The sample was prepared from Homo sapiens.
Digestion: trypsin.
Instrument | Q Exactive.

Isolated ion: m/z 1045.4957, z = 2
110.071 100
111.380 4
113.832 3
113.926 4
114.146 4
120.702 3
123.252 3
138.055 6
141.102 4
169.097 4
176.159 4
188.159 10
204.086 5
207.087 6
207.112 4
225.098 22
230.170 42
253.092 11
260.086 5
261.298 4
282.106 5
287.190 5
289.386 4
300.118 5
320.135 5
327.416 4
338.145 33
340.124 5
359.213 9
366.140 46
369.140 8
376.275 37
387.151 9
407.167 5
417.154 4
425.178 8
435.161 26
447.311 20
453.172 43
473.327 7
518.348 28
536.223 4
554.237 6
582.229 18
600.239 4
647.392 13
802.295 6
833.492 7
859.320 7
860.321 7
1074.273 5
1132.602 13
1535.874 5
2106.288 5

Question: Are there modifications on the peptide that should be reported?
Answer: Modified: yes (acetylation on the N-terminus and a TMT 6/10/11-plex tag on K18).

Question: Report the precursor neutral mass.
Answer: Mass (neutral) 2088.977 Da, computed as (m/z − 1.00728) × 2.

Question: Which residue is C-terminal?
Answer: Lysine, symbol K.

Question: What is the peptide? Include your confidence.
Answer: (ac)-ADHSFSDGVPSDSVEAAK(tmt) (0.99)

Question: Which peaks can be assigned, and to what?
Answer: Imm-H (110.071), b3 (366.140), b4 (453.172), tag ion (230.170), y1 (376.275), a3 (338.145), y3 (518.348), b4-H2O (435.161), internal-HS (225.098), y2 (447.311), b5-H2O (582.229), y9 (1132.602), y4 (647.392), internal-DH (253.092), internal-PSDS (387.151), a4 (425.178), b8 13C (860.321), y6 (833.492), b8 (859.320), internal-HS-H2O (207.087), b7 (802.295), internal-DHS (340.124), internal-PSD-H2O (282.106), internal-PSD (300.118), internal-SDG (260.086), b5 (600.239)

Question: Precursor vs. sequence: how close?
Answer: The m/z should be 1045.4974 in theory, so the error is -1.6 ppm.

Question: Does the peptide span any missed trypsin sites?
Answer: Zero missed sites.